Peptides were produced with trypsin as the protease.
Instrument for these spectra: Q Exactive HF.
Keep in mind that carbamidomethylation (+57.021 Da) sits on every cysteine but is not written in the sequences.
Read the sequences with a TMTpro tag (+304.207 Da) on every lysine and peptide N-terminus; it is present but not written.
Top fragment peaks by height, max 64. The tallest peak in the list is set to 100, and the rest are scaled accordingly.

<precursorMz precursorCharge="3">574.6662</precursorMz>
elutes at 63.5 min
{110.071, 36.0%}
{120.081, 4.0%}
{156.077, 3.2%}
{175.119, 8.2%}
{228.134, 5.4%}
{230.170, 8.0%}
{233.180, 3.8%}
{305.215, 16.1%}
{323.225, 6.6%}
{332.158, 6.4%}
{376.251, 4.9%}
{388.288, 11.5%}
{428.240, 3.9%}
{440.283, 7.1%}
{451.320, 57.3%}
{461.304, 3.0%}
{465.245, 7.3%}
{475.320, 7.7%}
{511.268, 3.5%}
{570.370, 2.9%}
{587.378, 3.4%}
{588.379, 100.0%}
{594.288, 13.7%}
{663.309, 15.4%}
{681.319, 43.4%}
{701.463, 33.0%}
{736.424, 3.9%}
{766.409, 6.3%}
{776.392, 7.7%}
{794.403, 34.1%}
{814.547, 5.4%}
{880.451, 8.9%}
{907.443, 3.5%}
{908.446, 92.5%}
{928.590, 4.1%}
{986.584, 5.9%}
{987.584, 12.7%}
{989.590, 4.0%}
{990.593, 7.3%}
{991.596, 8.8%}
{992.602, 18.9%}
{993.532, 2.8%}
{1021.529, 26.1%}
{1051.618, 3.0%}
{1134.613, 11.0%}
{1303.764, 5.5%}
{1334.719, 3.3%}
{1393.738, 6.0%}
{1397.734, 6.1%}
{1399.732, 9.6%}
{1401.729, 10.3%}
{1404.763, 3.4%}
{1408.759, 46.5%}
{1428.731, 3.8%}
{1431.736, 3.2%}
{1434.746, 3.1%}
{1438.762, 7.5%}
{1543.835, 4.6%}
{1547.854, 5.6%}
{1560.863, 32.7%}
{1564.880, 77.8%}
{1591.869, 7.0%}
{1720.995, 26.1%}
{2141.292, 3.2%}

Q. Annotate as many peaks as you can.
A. 110.07 [H immonium], 228.13 [int. LN], 305.22 [tag ion], 451.32 [y1], 465.25 [b1], 570.37 [y2-H2O], 588.38 [y2], 594.29 [b2], 663.31 [b3-H2O], 681.32 [b3], 701.46 [y3], 766.41 [a4], 776.39 [b4-H2O], 794.40 [b4], 814.55 [y4], 880.45 [a5], 908.45 [b5], 928.59 [y5], 993.53 [a6], 1021.53 [b6], 1134.61 [b7]

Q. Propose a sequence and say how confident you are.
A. CESLNILHK
Match confidence: confident, 99%

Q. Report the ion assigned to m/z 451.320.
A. m/z 451.320 is identified as y1, representing the last residue (K), charge 1+.